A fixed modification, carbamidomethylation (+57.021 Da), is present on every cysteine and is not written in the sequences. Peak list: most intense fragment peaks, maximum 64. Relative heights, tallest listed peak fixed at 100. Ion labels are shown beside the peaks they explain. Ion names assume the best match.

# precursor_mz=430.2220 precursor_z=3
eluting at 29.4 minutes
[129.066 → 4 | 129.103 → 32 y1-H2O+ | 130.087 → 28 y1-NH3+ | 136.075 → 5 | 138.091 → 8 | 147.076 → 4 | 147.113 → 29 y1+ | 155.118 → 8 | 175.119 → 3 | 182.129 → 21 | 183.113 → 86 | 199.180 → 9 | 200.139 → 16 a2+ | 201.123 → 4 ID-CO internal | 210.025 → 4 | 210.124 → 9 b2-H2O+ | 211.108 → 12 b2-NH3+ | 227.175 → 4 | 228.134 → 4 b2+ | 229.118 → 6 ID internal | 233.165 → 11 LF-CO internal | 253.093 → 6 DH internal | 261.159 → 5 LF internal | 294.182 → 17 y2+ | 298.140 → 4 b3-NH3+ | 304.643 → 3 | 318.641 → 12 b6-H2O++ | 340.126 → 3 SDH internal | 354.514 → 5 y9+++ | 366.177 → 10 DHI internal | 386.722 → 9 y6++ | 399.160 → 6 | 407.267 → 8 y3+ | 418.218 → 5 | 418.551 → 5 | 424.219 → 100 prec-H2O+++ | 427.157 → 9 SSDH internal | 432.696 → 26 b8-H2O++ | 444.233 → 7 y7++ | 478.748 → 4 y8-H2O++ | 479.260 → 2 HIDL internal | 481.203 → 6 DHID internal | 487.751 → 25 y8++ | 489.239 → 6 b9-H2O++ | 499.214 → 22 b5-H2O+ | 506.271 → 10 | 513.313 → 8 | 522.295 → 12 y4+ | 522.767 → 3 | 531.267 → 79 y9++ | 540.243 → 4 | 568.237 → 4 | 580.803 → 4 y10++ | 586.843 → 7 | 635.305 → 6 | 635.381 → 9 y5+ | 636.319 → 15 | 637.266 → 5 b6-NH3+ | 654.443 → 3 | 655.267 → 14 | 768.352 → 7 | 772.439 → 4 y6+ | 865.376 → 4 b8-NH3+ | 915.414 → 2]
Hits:
- QVSSDHIDLFK: 99%
Error: -1.4 ppm
Share of listed intensity explained: 68%
Bond coverage: 10 of 10
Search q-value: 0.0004
Source protein: RCR-type E3 ubiquitin transferase (DDB_G0284853, Q54P29)
Protein positions: 514-524
Taxon: Dictyostelium discoideum
Measured neutral mass: 1287.644 Da
Order not shown by the fragments: none

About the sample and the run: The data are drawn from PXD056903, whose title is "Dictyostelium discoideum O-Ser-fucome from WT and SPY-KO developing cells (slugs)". The sample derives from Dictyostelium discoideum. The sample: strain: AX3; genotype: wild type; treatment: immunoprecipitation with anti-O-Ser-fucose antibody; extract: anti-FOS immunoprecipitate. Protease used: trypsin. Instrument: Q Exactive Plus, HCD.